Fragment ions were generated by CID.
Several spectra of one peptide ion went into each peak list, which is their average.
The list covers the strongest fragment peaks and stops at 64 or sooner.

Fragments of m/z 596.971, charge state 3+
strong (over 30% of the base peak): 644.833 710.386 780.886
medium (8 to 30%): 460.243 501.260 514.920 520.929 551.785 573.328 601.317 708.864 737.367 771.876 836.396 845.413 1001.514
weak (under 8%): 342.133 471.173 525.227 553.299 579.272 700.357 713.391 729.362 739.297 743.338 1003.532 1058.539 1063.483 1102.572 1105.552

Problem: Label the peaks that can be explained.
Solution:
| m/z | ion |
|---|---|
| 460.243 | y4 |
| 573.328 | y5 |
| 710.386 | y6 |
| 1001.514 | y9 |
| 501.260 | y9(2+) |
| 1102.572 | y10 |
| 551.785 | y10(2+) |
| 601.317 | y11(2+) |
| 644.833 | y12(2+) |
| 708.864 | y13(2+) |
| 737.367 | y14(2+) |
| 780.886 | y15(2+) |
| 520.929 | y15(3+) |
| 845.413 | y16(2+) |
| 700.357 | y13-NH3(2+) |
| 771.876 | y15-H2O(2+) |
| 836.396 | y16-H2O(2+) |

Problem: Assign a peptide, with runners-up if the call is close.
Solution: VESGQSVTPGHHLPSTR
Chance of being right: 99%